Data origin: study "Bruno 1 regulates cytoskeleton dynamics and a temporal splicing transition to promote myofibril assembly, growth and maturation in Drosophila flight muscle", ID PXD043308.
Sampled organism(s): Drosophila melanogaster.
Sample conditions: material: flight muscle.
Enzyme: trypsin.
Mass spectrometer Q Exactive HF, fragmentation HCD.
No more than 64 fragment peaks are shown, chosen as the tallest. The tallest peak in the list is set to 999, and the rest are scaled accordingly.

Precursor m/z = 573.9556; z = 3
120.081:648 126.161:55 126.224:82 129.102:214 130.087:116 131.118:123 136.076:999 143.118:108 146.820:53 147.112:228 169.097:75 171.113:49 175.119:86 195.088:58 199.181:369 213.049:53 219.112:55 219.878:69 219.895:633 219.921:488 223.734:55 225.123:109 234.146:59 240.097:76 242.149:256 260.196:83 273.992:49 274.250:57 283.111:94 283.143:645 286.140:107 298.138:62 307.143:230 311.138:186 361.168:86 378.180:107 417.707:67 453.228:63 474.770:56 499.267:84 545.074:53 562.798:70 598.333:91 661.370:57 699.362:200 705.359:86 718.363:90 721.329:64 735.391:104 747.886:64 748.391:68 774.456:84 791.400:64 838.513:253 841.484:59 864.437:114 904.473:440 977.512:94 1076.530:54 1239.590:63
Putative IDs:
1. YFAVDFIEHGHGLSK, probability 99%
Formula: C81H114N20O22 | Theoretical neutral mass: 1718.8417 Da | Precursor error: +1.9 ppm | Explained intensity: 42% | Bonds covered: 9 of 14 | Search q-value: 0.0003 | Precursor neutral mass: 1718.845 Da
Marked peaks:
147.112	y1
234.146	y2
598.333	y6
735.391	y7
864.437	y8
977.512	y9
562.798	y10²⁺
1239.590	y11
705.359	y13²⁺
311.138	b2
129.102	y1-H2O
130.087	y1-NH3
718.363	y7-NH3
283.143	a2
286.140	internal-AVD
120.081	imm F
136.076	imm Y